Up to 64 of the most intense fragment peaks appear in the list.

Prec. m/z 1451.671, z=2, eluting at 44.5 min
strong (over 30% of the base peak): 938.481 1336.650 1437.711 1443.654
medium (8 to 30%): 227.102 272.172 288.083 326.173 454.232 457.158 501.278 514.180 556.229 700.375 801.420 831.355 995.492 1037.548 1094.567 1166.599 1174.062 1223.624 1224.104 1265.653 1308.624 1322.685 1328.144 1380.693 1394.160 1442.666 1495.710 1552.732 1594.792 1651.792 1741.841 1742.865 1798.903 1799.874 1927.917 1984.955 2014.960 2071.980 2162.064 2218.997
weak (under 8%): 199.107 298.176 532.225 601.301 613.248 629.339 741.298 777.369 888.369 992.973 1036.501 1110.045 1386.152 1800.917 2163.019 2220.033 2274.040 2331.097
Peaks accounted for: no ion series assigned
Candidate peptides: no reliable match
Observed mass: 2901.327 Da

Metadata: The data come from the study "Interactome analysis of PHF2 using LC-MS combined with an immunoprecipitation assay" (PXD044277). Origin (species): Homo sapiens. HepG2 cells transfected with Flag/SBP-PHF2; anti-Flag or streptavidin affinity pull-down; SDS-PAGE, in-gel reduction, alkylation and trypsin digestion; nanoLC (Easy nLC-1000) Q Exactive, data-dependent top-20 MS/MS, 70 min gradient. Recorded for this sample: strain: HepG2; material: cells; genotype: overexpression of Flag/SBP-tagged PHF2; extract: anti-Flag affinity pull-down; treatment: bait: Flag/SBP-PHF2. Digestion was done with trypsin. Spectra were acquired by HCD fragmentation; the instrument was Q Exactive.